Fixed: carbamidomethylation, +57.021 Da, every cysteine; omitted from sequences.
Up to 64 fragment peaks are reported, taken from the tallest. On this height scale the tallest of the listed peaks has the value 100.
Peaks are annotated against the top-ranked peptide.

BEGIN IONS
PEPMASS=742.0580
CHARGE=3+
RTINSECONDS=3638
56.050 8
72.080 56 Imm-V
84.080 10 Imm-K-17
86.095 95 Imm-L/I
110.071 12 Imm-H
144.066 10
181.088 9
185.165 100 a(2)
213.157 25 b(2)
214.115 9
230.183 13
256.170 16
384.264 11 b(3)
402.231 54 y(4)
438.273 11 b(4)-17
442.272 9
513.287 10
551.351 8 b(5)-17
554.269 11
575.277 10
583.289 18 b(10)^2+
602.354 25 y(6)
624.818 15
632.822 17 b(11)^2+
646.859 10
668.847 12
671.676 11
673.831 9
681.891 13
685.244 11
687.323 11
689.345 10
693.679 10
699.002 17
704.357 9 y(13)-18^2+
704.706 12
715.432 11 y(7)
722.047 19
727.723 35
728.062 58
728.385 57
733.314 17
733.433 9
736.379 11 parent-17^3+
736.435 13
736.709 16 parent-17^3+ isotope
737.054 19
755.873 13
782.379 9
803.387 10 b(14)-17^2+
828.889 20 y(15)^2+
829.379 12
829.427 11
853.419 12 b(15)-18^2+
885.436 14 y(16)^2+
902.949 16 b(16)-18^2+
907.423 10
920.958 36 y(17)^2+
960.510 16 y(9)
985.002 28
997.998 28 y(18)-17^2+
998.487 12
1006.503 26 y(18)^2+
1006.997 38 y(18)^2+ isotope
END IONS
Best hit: LVK(carb)ALCADHNVNMLTVPSAK (40%) or other (60%)
Neutral mass: 2223.152 Da

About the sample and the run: Sampled organism(s): Morus alba. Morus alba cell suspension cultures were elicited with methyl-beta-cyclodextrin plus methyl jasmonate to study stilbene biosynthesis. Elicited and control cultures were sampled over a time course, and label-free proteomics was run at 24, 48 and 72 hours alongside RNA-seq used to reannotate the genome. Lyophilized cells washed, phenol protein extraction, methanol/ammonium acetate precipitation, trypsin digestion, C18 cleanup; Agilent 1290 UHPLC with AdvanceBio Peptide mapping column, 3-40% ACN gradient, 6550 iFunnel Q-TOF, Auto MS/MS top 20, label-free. Recorded for this sample: material: suspension culture cells; extract: total protein, phenol extraction, tryptic digest. The digesting enzyme was trypsin. Instrument: 6550 iFunnel Q-TOF LC/MS; fragmentation: CID.